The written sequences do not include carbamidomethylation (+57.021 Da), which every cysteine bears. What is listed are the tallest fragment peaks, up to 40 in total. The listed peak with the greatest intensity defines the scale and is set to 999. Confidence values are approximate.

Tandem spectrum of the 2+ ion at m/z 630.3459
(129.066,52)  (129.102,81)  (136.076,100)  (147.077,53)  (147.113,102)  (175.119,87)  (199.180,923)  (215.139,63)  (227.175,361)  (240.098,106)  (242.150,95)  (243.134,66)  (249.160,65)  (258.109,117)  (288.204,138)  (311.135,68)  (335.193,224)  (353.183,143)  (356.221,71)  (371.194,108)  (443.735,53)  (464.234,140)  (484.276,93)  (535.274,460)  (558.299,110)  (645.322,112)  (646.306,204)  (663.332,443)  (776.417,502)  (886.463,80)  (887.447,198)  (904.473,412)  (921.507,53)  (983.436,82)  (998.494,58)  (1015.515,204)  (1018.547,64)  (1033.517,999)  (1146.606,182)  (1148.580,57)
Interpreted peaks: y1 at 147.113, y3 at 335.193, y4 at 464.234, y5 at 535.274, y6 at 663.332, y7 at 776.417, y8 at 904.473, y9 at 1033.517, y10 at 1146.606, b2 at 227.175, b3 at 356.221, b4 at 484.276, y1-H2O at 129.102, y6-H2O at 645.322, y6-NH3 at 646.306, y8-H2O at 886.463, y8-NH3 at 887.447, y8-H2O++ at 443.735, y9-H2O at 1015.515, a2 at 199.180, int LE-CO at 215.139, int EQ-H2O at 240.098, int QI at 242.150, int LE at 243.134, int EQ at 258.109, int LEQ-H2O at 353.183, int LEQ at 371.194
Sequences that fit:
1. LLEQIQAESTK, 0.99
Modifications: none | Theoretical neutral mass: 1258.6769 Da | Error: +0.3 ppm | Share of listed intensity explained: 87% | Bonds covered: 9 of 10 | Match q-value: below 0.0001 | Protein: Myosin head (Motor domain) domain-containing protein (TGME49_291020, S8F3J9) | Location: 1853-1863 | Neutral mass: 1258.677 Da

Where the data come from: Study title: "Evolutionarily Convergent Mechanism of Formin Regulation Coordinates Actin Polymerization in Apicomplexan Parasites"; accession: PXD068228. The origin of the sample is Toxoplasma gondii ME49. The enzyme used for digestion was trypsin. The mass spectrometer was Orbitrap Eclipse.